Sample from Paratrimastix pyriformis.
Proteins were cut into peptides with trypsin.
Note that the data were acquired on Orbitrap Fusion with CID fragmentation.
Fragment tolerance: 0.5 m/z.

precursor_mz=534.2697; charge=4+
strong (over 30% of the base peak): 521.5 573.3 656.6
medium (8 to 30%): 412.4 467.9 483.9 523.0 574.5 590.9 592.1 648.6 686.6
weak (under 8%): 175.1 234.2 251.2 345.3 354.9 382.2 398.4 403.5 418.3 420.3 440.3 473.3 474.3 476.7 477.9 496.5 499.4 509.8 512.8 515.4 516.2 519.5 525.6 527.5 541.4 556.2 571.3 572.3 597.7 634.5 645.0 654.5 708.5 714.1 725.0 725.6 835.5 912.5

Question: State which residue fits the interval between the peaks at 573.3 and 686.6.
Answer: A gap of 113.3 fits leucine or isoleucine (L/I), residue mass 113.1.

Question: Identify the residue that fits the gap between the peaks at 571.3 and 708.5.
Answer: Gap of 137.2 observed, consistent with residue mass 137.1 for histidine (H).

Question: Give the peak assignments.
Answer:
y4: 571.3
y5: 708.5
y5^2: 354.9
y7^2: 476.7
y9^2: 590.9
y10^2: 656.6
y11^3: 483.9
y12^3: 521.5
b1: 345.3
b3: 573.3
b4: 686.6
b5^2: 412.4
b9^2: 648.6
b10^2: 714.1
y4 13C: 572.3
b3 13C: 574.5

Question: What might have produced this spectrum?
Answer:
1) [+229.1629]-DLDLHMVEIMHMQHR - secure, 99%

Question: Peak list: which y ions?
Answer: y4, y5, y7, y9, y10, y11 and y12.

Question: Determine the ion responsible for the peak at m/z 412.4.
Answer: The peak at m/z 412.4 is assigned to b5^2, which represents the first 5 residues (DLDLH), charge 2+.